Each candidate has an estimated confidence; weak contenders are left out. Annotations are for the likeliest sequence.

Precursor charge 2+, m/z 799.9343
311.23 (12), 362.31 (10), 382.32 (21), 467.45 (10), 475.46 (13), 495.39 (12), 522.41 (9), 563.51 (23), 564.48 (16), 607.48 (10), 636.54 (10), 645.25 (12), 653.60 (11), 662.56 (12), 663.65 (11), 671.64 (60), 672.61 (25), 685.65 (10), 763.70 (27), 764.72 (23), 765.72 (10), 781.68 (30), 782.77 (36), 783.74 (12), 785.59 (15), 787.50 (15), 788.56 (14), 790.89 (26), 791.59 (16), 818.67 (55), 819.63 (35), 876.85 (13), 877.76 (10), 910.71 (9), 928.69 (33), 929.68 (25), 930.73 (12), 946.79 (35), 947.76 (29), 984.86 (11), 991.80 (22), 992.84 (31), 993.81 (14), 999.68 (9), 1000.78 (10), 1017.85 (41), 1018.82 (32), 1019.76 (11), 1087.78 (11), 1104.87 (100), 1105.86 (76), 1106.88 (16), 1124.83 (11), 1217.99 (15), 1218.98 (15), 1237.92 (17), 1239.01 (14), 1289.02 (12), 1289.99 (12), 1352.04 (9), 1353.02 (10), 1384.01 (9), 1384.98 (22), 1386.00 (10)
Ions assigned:
362.31: y3 +NTK
475.46: y4 +L
671.64: y6 +PV
818.67: y7 +F
946.79: y8 +Q
1017.85: y9 +A
1104.87: y10 +S
1217.99: y11 +I
1289.02: y12 +A
645.25: y12++
311.23: b2 +YF
382.32: b3 +A
495.39: b4 +I
653.60: b6 +SA
781.68: b7 +Q
928.69: b8 +F
1124.83: b10 +PV
1237.92: b11 +L
1352.04: b12 +N
1000.78: y9-NH3
1087.78: y10-NH3
763.70: b7-H2O
910.71: b8-H2O
467.45: a4
672.61: y6 13C
819.63: y7 13C
1018.82: y9 13C
1105.86: y10 13C
1239.01: b11 13C
1289.99: y12 13C
ID: YFAISAQFPVLNTK
Confidence: confident
Modified residues: none
Formula: C77H115N17O20
Calculated mass: 1597.8504 Da
Precursor mass error: +2.3 ppm
Bonds covered: 10 of 13
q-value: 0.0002
Measured neutral mass: 1597.854 Da
Order not fixed by the main ion series: Y1-F2, P9-V10, T13-K14

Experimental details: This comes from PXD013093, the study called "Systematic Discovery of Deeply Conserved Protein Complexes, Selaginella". This one is from Selaginella moellendorffii. Conditions of this sample: run type: fraction series; material: green tissue; extract: native protein extract, size exclusion chromatography; fraction: SEC fraction 23. The enzyme used for digestion was trypsin. Instrument | Orbitrap Fusion Lumos. MS2 resolution: low (0.5 m/z tolerance).